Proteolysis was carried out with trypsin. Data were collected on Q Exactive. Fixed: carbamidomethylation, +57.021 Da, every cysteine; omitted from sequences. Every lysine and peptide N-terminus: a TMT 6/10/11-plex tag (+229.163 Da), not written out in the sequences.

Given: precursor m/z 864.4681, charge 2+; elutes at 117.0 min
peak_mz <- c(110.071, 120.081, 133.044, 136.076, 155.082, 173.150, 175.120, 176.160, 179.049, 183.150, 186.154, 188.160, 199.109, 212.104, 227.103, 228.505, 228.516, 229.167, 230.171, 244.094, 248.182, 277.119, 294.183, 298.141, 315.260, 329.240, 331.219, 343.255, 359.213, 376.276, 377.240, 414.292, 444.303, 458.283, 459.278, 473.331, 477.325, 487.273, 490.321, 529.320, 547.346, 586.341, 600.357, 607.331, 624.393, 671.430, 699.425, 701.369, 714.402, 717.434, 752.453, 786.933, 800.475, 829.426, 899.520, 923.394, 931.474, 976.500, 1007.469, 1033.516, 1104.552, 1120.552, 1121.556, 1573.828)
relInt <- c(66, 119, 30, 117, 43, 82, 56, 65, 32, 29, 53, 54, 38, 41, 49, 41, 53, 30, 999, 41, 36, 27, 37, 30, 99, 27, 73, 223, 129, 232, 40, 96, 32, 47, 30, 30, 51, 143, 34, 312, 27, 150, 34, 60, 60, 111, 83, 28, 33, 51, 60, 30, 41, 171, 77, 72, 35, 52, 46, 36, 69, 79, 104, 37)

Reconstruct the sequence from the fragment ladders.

The precursor at m/z 864.4681, charge 2+, has a neutral mass of 1726.922 Da.

We read the y series from the C-terminus, starting from water plus a proton (19.018):
y1 376.276: +357.258 = K(+229.16)
y2 477.325: +101.049 = T
y3 624.393: +147.068 = F
y? 752.453: +128.060 = a gap (could be Q, or A + G, in either order)
y? 899.520: +147.067 = F
Subtracting the last y ion from MH+: 828.41 = a stretch of undetermined residues

b ladder from the N-terminus, baseline proton = 1.007:
b1 359.213: +358.206 = E with the terminal +229.16
b2 487.273: +128.060 = Q
b3 600.357: +113.084 = L/I
b4 714.402: +114.045 = N
b5 829.426: +115.024 = D
b6 976.500: +147.074 = F
b7 1033.516: +57.016 = G
b8 1104.552: +71.036 = A
From the last b ion up to MH+ less water: 605.37 = a stretch of undetermined residues

EQINDFGAFTK is the matched peptide, and its calculated mass is 1726.930 Da. The steps do not tell L from I, so the letters chosen there are not shown by the ladders.

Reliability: 99%
Fragment annotation: 120.081 = imm(F); 230.171 = intact tag; 331.219 = a1; 359.213 = b1; 376.276 = y1; 459.278 = a2; 477.325 = y2; 487.273 = b2; 600.357 = b3; 624.393 = y3; 714.402 = b4; 752.453 = y5; 829.426 = b5; 899.520 = y6; 976.500 = b6; 1033.516 = b7; 1104.552 = b8